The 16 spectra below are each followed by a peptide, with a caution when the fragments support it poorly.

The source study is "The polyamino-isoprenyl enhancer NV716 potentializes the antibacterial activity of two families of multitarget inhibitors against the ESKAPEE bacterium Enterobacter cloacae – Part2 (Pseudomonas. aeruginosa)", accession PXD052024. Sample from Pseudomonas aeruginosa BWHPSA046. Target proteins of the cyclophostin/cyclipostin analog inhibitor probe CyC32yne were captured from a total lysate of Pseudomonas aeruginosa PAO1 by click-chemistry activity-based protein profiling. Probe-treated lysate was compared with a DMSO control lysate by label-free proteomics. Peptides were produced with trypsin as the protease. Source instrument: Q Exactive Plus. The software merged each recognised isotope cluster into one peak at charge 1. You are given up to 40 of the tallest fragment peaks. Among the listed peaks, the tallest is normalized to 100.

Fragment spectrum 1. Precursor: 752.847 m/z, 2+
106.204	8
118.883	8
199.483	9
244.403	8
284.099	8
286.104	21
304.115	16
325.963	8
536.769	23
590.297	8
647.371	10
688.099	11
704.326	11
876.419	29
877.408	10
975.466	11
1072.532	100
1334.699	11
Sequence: SDTEPVATNASAEGR
Reliability: 90%
Formula: C59H97N19O27
Backbone bonds with an ion: 6 of 14
Order not fixed by the main ion series: S1-T3, A7-T8, A10-R15
Peak identities: 590.297 -> y6; 704.326 -> y7; 876.419 -> y9; 975.466 -> y10; 1072.532 -> y11; 536.769 -> y11^2+; 304.115 -> b3; 286.104 -> b3-H2O

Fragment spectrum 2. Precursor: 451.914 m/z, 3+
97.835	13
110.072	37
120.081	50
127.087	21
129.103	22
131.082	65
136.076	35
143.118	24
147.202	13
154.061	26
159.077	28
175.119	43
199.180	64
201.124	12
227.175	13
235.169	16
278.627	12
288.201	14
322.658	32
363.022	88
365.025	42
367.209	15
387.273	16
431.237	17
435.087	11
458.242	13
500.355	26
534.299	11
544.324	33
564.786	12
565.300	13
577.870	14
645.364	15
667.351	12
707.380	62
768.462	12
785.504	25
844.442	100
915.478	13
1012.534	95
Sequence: LLDPAHYLGQAR
Reliability: 99%
Formula: C61H96N18O17
Backbone bonds with an ion: 8 of 11
Order not fixed by the main ion series: G9-A11
Peak identities: 175.119 -> y1; 431.237 -> y4; 544.324 -> y5; 707.380 -> y6; 844.442 -> y7; 915.478 -> y8; 458.242 -> y8^2+; 1012.534 -> y9; 227.175 -> b2; 199.180 -> a2; 110.072 -> imm. H; 136.076 -> imm. Y

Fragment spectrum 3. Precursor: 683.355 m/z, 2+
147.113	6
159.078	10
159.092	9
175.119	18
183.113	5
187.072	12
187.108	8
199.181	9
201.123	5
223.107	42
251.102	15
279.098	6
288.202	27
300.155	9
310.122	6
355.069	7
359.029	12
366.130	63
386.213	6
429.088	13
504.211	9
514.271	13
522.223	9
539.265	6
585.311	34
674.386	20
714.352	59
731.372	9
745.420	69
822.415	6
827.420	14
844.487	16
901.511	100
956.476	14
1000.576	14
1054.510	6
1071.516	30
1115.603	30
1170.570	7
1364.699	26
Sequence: SYDVGVASALDLR
Reliability: 99%
Formula: C59H96N16O21
Backbone bonds with an ion: 8 of 12
Order not fixed by the main ion series: S1-Y2, S8-D11
Peak identities: 175.119 -> y1; 288.202 -> y2; 674.386 -> y6; 745.420 -> y7; 844.487 -> y8; 901.511 -> y9; 1000.576 -> y10; 1115.603 -> y11; 251.102 -> b2; 366.130 -> b3; 522.223 -> b5; 504.211 -> b5-H2O; 223.107 -> a2; 159.078 -> internal AS; 279.098 -> internal YD; 300.155 -> internal ALD

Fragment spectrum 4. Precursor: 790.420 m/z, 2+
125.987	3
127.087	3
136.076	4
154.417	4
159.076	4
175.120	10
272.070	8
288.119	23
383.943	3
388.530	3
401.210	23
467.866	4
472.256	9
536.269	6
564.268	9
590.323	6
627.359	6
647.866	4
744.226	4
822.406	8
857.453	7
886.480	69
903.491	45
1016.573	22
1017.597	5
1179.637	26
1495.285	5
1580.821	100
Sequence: TGELYIGKEEATLR
Reliability: 90%
Formula: C69H114N18O24
Backbone bonds with an ion: 6 of 13
Order not fixed by the main ion series: T1-G2, G7-L13
Peak identities: 175.120 -> y1; 903.491 -> y8; 1016.573 -> y9; 1179.637 -> y10; 590.323 -> y10^2+; 159.076 -> b2; 288.119 -> b3; 564.268 -> b5; 536.269 -> a5; 136.076 -> imm. Y

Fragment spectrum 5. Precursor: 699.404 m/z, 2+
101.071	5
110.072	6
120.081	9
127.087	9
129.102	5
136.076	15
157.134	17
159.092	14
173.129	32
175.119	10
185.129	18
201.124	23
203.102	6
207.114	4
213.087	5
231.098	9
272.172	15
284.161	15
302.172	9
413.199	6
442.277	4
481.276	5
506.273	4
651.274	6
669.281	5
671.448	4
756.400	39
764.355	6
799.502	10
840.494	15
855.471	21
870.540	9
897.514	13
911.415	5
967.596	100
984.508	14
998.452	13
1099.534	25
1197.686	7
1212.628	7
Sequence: SITEPAGALAVAGIK
Reliability: 90%
Formula: C62H108N16O20
Backbone bonds with an ion: 6 of 14
Order not fixed by the main ion series: S1-I2, G7-A8, L9-K15
Peak identities: 671.448 -> y7; 799.502 -> y9; 870.540 -> y10; 967.596 -> y11; 1197.686 -> y13; 201.124 -> b2; 302.172 -> b3; 129.102 -> y1-H2O; 284.161 -> b3-H2O; 173.129 -> a2; 481.276 -> internal PAGALA

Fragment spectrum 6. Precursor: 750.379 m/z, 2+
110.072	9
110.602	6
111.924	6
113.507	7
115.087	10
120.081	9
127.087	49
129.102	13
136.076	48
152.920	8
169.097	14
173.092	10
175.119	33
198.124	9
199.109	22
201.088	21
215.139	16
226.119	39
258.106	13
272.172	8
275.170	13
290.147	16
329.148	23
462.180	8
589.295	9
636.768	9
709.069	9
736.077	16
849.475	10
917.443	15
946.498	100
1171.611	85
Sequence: AEQPQPLFLADDR
Reliability: 99%
Formula: C66H102N18O22
Backbone bonds with an ion: 6 of 12
Order not fixed by the main ion series: A1-E2, P4-Q5, P6-F8, L9-D11
Peak identities: 175.119 -> y1; 290.147 -> y2; 589.295 -> y5; 946.498 -> y8; 1171.611 -> y10; 201.088 -> b2; 329.148 -> b3; 173.092 -> a2; 198.124 -> internal QP-CO; 226.119 -> internal QP; 120.081 -> imm. F

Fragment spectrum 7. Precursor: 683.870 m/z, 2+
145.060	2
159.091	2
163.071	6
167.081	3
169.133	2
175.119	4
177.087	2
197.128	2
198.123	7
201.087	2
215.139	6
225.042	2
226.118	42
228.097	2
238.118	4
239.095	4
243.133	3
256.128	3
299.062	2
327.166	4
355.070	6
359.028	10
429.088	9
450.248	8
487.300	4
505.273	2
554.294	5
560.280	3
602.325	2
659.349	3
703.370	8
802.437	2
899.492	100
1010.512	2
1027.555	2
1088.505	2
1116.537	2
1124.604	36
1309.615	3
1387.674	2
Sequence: ELPQPVTDALQR
Reliability: 99%
Formula: C59H99N17O20
Backbone bonds with an ion: 8 of 11
Order not fixed by the main ion series: E1-L2, A9-Q11
Peak identities: 175.119 -> y1; 487.300 -> y4; 602.325 -> y5; 703.370 -> y6; 802.437 -> y7; 899.492 -> y8; 450.248 -> y8^2+; 1027.555 -> y9; 1124.604 -> y10; 243.133 -> b2; 1010.512 -> y9-NH3; 505.273 -> y9-H2O^2+; 554.294 -> y10-NH3^2+; 215.139 -> a2; 169.133 -> internal PV-CO; 197.128 -> internal PV; 198.123 -> internal PQ-CO; 226.118 -> internal PQ

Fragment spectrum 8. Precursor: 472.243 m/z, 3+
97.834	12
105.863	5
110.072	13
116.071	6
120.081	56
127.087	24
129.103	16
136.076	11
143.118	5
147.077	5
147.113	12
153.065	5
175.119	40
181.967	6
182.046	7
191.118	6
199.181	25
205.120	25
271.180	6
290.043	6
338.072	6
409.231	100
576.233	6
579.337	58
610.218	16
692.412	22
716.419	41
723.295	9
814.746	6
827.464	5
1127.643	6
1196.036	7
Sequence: FADM(+15.99)ELIGIPHR
Reliability: 45%
Alternative assignments: FADM(+15.99)ELLGIPHR, 45%
Mass alone cannot separate the I and L versions.
Peak identities for the first candidate: 175.119 -> y1; 409.231 -> y3; 205.120 -> y3^2+; 579.337 -> y5; 610.218 -> b5; 723.295 -> b6; 191.118 -> a2; 110.072 -> imm. H; 120.081 -> imm. F

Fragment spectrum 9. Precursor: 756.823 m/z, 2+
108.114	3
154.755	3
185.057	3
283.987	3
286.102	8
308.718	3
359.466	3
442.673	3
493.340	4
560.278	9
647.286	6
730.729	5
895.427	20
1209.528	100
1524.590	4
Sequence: DSTPGC(+57.02)TTEGQGFR
Reliability: 60%
Peak identities: 895.427 -> y8; 1209.528 -> y11; 647.286 -> y12-NH3^2+; 185.057 -> b2-H2O; 286.102 -> b3-H2O

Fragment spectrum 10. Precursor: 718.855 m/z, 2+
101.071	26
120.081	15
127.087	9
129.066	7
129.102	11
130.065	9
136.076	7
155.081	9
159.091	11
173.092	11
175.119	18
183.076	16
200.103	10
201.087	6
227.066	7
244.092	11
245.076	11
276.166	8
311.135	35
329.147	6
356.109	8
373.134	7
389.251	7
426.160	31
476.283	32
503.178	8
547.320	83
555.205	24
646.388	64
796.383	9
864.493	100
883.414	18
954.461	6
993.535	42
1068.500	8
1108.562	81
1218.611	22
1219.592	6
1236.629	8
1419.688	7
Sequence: EAQDEFAVASLTR
Reliability: 99%
Formula: C61H97N17O23
Backbone bonds with an ion: 10 of 12
Order not fixed by the main ion series: E1-A2, F6-A7
Peak identities: 175.119 -> y1; 276.166 -> y2; 389.251 -> y3; 476.283 -> y4; 547.320 -> y5; 646.388 -> y6; 864.493 -> y8; 993.535 -> y9; 1108.562 -> y10; 1236.629 -> y11; 201.087 -> b2; 329.147 -> b3; 1218.611 -> y11-H2O; 1219.592 -> y11-NH3; 183.076 -> b2-H2O; 311.135 -> b3-H2O; 426.160 -> b4-H2O; 555.205 -> b5-H2O; 173.092 -> a2; 200.103 -> internal AQ; 227.066 -> internal DE-H2O; 244.092 -> internal QD; 245.076 -> internal DE; 373.134 -> internal QDE; 101.071 -> imm. Q; 120.081 -> imm. F

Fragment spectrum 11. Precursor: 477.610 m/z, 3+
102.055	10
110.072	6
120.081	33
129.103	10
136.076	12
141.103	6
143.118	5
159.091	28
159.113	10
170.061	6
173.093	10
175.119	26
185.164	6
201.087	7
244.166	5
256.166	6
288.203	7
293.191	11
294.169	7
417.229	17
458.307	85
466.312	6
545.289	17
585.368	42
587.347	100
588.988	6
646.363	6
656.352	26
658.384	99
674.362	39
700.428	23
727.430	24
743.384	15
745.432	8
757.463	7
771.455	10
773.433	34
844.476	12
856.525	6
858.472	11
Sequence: RLM(+15.99)LGSVAEGLIR
Reliability: 99%
Formula: C61H111N19O18S
Backbone bonds with an ion: 8 of 12
Order not fixed by the main ion series: R1-M3, L4-G5, G10-L11
Peak identities: 175.119 -> y1; 288.203 -> y2; 458.307 -> y4; 587.347 -> y5; 658.384 -> y6; 757.463 -> y7; 417.229 -> b3; 294.169 -> b5^2+; 674.362 -> b6; 773.433 -> b7; 844.476 -> b8; 466.312 -> b4-CH4SO; 656.352 -> b6-H2O; 173.093 -> internal AE-CO; 201.087 -> internal AE; 102.055 -> imm. E

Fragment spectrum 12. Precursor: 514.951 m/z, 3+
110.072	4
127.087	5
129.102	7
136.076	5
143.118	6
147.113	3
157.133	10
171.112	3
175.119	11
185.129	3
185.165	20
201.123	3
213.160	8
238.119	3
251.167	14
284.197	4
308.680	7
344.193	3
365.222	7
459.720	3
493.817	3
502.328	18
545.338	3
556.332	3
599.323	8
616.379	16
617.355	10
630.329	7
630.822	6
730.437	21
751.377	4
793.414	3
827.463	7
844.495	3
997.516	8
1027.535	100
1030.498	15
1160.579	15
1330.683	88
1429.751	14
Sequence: IVAVYTQPDRPAGR
Reliability: 50%
Alternative assignments: LVAVYTQPDRPAGR, 50%
Mass alone cannot separate the I and L versions.
Peak identities for the first candidate: 175.119 -> y1; 556.332 -> y5; 997.516 -> y9; 1160.579 -> y10; 630.329 -> y11^2+; 1330.683 -> y12; 1429.751 -> y13; 213.160 -> b2; 284.197 -> b3; 751.377 -> y7-NH3; 185.165 -> a2; 136.076 -> imm. Y

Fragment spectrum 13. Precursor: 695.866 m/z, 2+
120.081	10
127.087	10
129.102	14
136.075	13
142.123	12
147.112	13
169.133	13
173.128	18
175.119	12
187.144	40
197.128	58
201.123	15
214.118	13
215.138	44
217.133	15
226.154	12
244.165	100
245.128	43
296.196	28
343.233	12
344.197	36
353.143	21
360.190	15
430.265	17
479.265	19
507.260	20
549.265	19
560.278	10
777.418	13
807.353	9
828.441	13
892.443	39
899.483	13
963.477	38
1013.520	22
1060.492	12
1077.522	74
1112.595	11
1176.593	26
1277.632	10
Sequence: ITVNADM(+15.99)SLSVPK
Reliability: 99%
Formula: C59H103N15O21S
Backbone bonds with an ion: 10 of 12
Order not fixed by the main ion series: M7-L9
Peak identities: 147.112 -> y1; 244.165 -> y2; 343.233 -> y3; 430.265 -> y4; 777.418 -> y7; 892.443 -> y8; 963.477 -> y9; 1077.522 -> y10; 1176.593 -> y11; 1277.632 -> y12; 215.138 -> b2; 129.102 -> y1-H2O; 226.154 -> y2-H2O; 828.441 -> y8-CH4SO; 899.483 -> y9-CH4SO; 1013.520 -> y10-CH4SO; 1060.492 -> y10-NH3; 1112.595 -> y11-CH4SO; 197.128 -> b2-H2O; 296.196 -> b3-H2O; 187.144 -> a2; 173.128 -> internal TV-CO; 201.123 -> internal TV; 214.118 -> internal VN

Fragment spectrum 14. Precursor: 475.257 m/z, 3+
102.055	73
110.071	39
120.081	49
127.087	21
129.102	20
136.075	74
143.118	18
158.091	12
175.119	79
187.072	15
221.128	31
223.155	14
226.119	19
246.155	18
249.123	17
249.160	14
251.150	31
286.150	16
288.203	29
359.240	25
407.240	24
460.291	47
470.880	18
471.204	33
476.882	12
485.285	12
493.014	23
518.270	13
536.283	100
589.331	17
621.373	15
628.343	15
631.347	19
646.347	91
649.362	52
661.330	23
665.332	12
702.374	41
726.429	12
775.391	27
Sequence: HLGVELEGETLAR
Reliability: 99%
Formula: C61H102N18O21
Backbone bonds with an ion: 10 of 12
Order not fixed by the main ion series: H1-L2, G3-V4
Peak identities: 175.119 -> y1; 246.155 -> y2; 359.240 -> y3; 460.291 -> y4; 589.331 -> y5; 646.347 -> y6; 775.391 -> y7; 251.150 -> b2; 407.240 -> b4; 536.283 -> b5; 649.362 -> b6; 158.091 -> y1-NH3; 628.343 -> y6-H2O; 518.270 -> b5-H2O; 223.155 -> a2; 621.373 -> a6; 187.072 -> internal EG; 102.055 -> imm. E; 110.071 -> imm. H

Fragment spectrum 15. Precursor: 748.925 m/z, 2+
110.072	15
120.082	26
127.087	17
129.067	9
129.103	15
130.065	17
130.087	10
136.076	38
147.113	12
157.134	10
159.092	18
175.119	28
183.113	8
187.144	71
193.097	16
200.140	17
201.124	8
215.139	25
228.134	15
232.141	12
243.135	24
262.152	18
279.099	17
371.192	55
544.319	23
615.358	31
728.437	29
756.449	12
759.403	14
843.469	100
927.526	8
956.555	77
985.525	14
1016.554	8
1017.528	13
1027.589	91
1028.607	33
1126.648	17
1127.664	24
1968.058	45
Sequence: LEQVAIDLAALQGR
Reliability: 99%
Formula: C65H113N19O21
Backbone bonds with an ion: 10 of 13
Order not fixed by the main ion series: L1-E2, A10-Q12
Peak identities: 175.119 -> y1; 232.141 -> y2; 544.319 -> y5; 615.358 -> y6; 728.437 -> y7; 843.469 -> y8; 956.555 -> y9; 1027.589 -> y10; 1126.648 -> y11; 243.135 -> b2; 371.192 -> b3; 215.139 -> a2; 200.140 -> internal QV-CO; 228.134 -> internal QV

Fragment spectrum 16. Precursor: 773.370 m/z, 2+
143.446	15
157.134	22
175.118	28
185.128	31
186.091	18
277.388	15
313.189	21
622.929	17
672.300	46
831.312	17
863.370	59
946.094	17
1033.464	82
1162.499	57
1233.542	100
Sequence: ALQAEGIDC(+57.02)QGVER
Reliability: 90%
Formula: C62H104N20O24S
Backbone bonds with an ion: 6 of 13
Order not fixed by the main ion series: A1-L2, G6-I7, D8-E13
Peak identities: 175.118 -> y1; 863.370 -> y7; 1033.464 -> y9; 1162.499 -> y10; 1233.542 -> y11; 185.128 -> b2; 313.189 -> b3; 672.300 -> y12-H2O^2+; 157.134 -> a2